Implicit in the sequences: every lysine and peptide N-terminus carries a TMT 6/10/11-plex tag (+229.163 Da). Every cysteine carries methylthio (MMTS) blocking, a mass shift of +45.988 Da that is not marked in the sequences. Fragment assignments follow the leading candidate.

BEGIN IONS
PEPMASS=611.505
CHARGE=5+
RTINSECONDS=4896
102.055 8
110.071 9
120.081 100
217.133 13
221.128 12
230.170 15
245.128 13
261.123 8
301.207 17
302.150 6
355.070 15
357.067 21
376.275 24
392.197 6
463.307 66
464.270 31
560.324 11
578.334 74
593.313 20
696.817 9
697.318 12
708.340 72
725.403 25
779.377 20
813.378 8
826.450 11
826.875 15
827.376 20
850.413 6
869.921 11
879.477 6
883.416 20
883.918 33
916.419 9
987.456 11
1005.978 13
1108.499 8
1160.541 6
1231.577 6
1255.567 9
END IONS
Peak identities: 120.081 -> F immonium, 578.334 -> y3, 708.340 -> b4, 463.307 -> y2, 883.918 -> b13(2+) M+1, 464.270 -> b2, 725.403 -> y4, 376.275 -> y1, 593.313 -> b3, 883.416 -> b13(2+), 779.377 -> b5, 827.376 -> b12(2+) M+1, 301.207 -> b1, 826.875 -> b12(2+), 230.170 -> intact tag, 217.133 -> PF-CO internal, 245.128 -> PF internal, 697.318 -> b10(2+) M+1, 826.450 -> y5, 560.324 -> y3-H2O, 696.817 -> b10(2+), 1255.567 -> b9, 110.071 -> H immonium, 261.123 -> PY internal, 102.055 -> E immonium, 1108.499 -> b8, 850.413 -> b6, 879.477 -> y6-H2O, 392.197 -> PFF internal
Likeliest peptide: AYEDAAEEFHPYIPFFATFDSK
Confidence in the match: almost certain
Also possible: none close
Modifications: only the fixed ones
Formula: C140[13C]8H203N27[15N]2O41
Intensity explained: 85%
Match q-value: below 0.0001
From protein: Calsequestrin-1 (Casq1, O09165)
Observed mass: 3052.489 Da
Order not shown by the fragments: P11-Y12, P14-A17

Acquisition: Biological source: Mus musculus. Conditions of this sample: strain: C57BL/6J; material: quadriceps muscle; extract: TiO2 phosphopeptide enrichment (acetyl-lysine flow-through); sex: female; mixed groups: young, aged, aged + Corylin, pooled reference. Digestion enzyme: trypsin. Which instrument? Orbitrap Fusion Lumos.